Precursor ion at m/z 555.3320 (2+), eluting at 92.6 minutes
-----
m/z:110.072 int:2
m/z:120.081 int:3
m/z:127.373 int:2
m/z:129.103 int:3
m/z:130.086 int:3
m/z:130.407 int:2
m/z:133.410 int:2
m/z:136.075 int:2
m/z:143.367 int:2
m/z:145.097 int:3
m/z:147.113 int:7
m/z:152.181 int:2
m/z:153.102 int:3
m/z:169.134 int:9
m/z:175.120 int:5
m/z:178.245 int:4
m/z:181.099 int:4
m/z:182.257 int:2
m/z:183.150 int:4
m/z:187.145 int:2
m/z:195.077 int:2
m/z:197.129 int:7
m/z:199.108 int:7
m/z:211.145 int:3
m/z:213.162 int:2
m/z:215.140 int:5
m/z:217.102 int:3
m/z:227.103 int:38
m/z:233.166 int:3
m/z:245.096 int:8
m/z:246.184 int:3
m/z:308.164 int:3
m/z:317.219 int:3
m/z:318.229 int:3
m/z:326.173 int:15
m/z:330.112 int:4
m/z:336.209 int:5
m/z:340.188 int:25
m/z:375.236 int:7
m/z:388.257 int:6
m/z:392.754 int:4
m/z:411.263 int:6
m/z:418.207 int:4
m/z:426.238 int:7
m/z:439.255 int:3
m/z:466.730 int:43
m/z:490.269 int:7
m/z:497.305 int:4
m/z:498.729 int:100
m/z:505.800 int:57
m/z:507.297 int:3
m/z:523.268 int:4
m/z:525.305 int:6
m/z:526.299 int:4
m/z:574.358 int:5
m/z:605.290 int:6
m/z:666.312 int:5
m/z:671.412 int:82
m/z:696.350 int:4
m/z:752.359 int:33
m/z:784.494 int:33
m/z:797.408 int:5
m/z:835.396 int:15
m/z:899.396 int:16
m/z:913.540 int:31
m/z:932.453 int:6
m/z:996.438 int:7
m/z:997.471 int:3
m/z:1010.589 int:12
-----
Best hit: VPELPSVAAVK
How sure: almost certain, 99%
Modifications: none | Chemical formula: C51H88N12O15 | Bond coverage: 9 of 10 | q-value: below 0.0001 | Source protein: Delta(12) fatty acid desaturase fat-2 (fat-2, G5EGA5) | Organism: Caenorhabditis elegans | Stretches of unproven order: S6-V7
Assignments:
mz,ion
147.113,y(1)
246.184,y(2)
317.219,y(3)
388.257,y(4)
574.358,y(6)
671.412,y(7)
336.209,y(7)++
784.494,y(8)
392.754,y(8)++
913.540,y(9)
1010.589,y(10)
505.800,y(10)++
197.129,b(2)
326.173,b(3)
439.255,b(4)
129.103,y(1)-H2O
130.086,y(1)-NH3
308.164,b(3)-H2O
169.134,a(2)
411.263,a(4)
340.188,int. PEL
426.238,int. PSVAA
525.305,int. PSVAAV
Probably co-isolated: IPM[Oxidation]FDDSLR/2 at m/z 555.27, with y(1) 175.120, b(2) 211.145, y(3) 375.236, y(5) 605.290, y(6) 752.359, y(7) 899.396

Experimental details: The biological material was derived from Caenorhabditis elegans. About 1,500 worms per replicate were lysed with SDS/guanidinium buffer, sonicated with glass beads, reduced, alkylated and digested by SP3. Label-free DDA HCD nanoLC-MS/MS used a 2 h gradient on a 50 cm C18 column with an Orbitrap Fusion Lumos. The sample: material: whole body; genotype: wild type; treatment: Escherichia coli OP50 (control); time: 12 h post L4 (young adult); medium: peptone-free medium plates. Digested with trypsin. The instrument in this experiment was Orbitrap Fusion Lumos; ions were fragmented by HCD.